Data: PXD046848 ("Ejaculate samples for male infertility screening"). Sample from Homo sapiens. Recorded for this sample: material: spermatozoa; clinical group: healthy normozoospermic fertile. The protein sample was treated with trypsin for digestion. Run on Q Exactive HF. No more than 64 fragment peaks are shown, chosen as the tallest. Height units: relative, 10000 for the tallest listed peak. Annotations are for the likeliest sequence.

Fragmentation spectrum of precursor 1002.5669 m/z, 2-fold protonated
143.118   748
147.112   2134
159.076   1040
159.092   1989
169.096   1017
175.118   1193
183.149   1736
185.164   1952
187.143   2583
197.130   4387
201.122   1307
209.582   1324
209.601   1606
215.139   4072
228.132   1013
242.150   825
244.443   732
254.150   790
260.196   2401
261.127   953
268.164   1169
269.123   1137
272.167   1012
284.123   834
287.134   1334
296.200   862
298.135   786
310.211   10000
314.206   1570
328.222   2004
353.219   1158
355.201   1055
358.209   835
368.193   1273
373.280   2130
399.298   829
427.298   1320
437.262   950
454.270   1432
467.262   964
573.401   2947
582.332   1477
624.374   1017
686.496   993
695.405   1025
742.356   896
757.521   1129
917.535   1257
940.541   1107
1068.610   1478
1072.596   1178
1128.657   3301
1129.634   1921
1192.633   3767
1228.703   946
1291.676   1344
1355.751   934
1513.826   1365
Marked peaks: y1 = 147.112, y2 = 260.196, y3 = 373.280, y5 = 573.401, y7 = 757.521, y8 = 917.535, y11 = 1192.633, b2 = 215.139, b3 = 328.222, b4 = 427.298, b2-H2O = 197.130, b3-H2O = 310.211, b7-H2O = 624.374, b8-H2O = 695.405, a2 = 187.143, a4 = 399.298, int. GT = 159.076, int. IS = 201.122, int. GAV = 228.132, int. GTGA = 287.134, int. TIV = 314.206
Sequence: ITIVGTGAVGM(ox)AC(cam)AISILLK, probability 99%
Error: +1.7 ppm | Bond coverage: 10 of 19 | Protein's organism: Homo sapiens | Neutral mass: 2003.119 Da | Order not fixed by the main ion series: I1-T2, G5-V9, G10-A12, A14-I15, S16-I17